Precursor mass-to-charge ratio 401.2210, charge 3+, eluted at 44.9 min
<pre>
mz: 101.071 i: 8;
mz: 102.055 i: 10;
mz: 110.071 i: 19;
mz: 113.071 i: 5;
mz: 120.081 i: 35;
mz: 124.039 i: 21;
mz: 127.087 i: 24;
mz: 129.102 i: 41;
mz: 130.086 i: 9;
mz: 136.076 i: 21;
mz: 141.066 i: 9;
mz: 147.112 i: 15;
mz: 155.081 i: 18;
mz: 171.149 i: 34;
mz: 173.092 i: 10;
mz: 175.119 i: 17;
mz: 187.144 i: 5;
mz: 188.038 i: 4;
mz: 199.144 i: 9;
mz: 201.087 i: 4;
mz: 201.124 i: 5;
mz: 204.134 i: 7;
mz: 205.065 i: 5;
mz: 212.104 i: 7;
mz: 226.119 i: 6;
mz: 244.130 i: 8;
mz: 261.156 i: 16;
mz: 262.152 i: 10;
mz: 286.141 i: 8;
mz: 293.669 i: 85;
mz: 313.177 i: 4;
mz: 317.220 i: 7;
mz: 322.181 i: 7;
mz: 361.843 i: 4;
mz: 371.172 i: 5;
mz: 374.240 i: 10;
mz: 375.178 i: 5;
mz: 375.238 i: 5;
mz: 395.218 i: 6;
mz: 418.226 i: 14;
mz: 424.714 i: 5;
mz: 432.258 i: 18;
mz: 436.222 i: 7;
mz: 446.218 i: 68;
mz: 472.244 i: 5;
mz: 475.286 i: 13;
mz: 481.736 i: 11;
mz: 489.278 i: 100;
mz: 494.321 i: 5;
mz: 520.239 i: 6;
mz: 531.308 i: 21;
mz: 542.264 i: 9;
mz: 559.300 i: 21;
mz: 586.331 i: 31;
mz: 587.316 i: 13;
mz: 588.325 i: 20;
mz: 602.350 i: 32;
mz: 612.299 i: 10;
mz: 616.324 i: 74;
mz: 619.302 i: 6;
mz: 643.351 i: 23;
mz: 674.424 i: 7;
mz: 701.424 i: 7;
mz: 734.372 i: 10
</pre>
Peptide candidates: {"RMSALGPGGLSR": "secure, 99%"}
Calculated monoisotopic mass: 1200.6397 Da | Measured neutral mass: 1200.641 Da
Peak assignments:
* 175.119 = y1
* 262.152 = y2
* 375.238 = y3
* 432.258 = y4
* 489.278 = y5
* 586.331 = y6
* 293.669 = y6 2+
* 643.351 = y7
* 322.181 = y7 2+
* 375.178 = b3
* 446.218 = b4
* 559.300 = b5
* 616.324 = b6
* 313.177 = y7-H2O 2+
* 418.226 = a4
* 531.308 = a5
* 588.325 = a6
* 395.218 = precursor-H2O 3+
* 127.087 = internal GP-CO
* 155.081 = internal GP
* 201.124 = internal LS
* 212.104 = internal GPG

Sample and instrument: Enzymatic digestion was performed using trypsin. MS2 spectra: HCD, acquired on Orbitrap Exploris 480.